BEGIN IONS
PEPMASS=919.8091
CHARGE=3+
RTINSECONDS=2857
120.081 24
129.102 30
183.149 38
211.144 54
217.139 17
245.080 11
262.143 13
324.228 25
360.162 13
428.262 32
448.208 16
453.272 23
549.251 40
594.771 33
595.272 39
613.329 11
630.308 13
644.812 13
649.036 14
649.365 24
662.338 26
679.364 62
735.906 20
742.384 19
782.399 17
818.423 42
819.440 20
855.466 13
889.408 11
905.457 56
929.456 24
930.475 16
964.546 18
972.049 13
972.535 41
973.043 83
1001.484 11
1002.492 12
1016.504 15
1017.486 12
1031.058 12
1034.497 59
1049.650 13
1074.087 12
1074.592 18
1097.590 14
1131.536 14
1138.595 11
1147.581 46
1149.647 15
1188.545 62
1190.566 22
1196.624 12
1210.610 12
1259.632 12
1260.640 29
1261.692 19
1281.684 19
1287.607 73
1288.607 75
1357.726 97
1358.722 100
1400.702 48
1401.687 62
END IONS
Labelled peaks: y2 = 262.143 | y4 = 448.208 | y5 = 549.251 | y6 = 662.338 | y8 = 818.423 | y9 = 905.457 | y10 = 1034.497 | y11 = 1147.581 | y13 = 1357.726 | y13²⁺ = 679.364 | y14²⁺ = 735.906 | b7 = 782.399 | b8 = 929.456 | b9 = 1016.504 | b10 = 1131.536 | b11 = 1188.545 | b11²⁺ = 594.771 | b12 = 1287.607 | b13 = 1400.702 | y1-H2O = 129.102 | y10-NH3 = 1017.486 | internal LP-CO = 183.149 | internal LP = 211.144 | internal ED = 245.080 | internal LPL = 324.228 | internal PLIE = 453.272 | immonium F = 120.081 | b11²⁺ 13C = 595.272 | b12 13C = 1288.607 | y13 13C = 1358.722
Candidate: LGIHTEMFSDGVLPLIESGVITGEDK - firm, 99%
Chemical formula: C122H197N29O41S
Precursor mass error: +4.1 ppm
Bonds covered: 15 of 25
Protein match: Acetyl-CoA hydrolase/transferase (Celly_2056, F0REA3)
Location: 225-250
Species: Cellulophaga lytica
Neutral mass: 2756.405 Da

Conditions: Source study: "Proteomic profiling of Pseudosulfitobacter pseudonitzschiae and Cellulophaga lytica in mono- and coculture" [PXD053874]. Species listed for the study: Cellulophaga lytica and Pseudosulfitobacter pseudonitzschiae. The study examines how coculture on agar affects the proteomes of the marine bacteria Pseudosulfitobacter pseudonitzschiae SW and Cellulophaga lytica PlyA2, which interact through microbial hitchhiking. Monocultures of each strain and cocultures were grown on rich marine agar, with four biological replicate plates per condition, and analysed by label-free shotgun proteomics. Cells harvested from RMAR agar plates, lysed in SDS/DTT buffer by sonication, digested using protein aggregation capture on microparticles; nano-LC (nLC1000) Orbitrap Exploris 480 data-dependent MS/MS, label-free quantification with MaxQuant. Sample conditions: material: cells from agar colonies; medium: RMAR agar (1.2% agar). Digestion protease: trypsin. Acquisition details: instrument Orbitrap Exploris 480, fragmentation HCD.